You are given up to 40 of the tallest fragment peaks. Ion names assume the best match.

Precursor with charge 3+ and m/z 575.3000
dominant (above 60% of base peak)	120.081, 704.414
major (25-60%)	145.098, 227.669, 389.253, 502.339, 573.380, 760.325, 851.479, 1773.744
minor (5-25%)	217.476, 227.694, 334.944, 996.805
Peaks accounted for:
- y_3+, 389.253
- y_4+, 502.339
- y_5+, 573.380
- y_6+, 704.414
- y_7+, 851.479
- b_7+, 760.325
- a_2+, 145.098
- imm(F), 120.081
ID: TAMNVNEIFMAIAK(+43.01)K
Certainty: 0.35
Could also be: -

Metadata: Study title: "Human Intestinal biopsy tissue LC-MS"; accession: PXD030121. Organism of origin: Homo sapiens. Sample conditions: material: colon biopsy tissue; clinical group: severe ulcerative colitis; treatment: none (no infliximab history). Enzymatic digestion was performed using trypsin. The measurements used Orbitrap Exploris 480 as the mass spectrometer and HCD for fragmentation.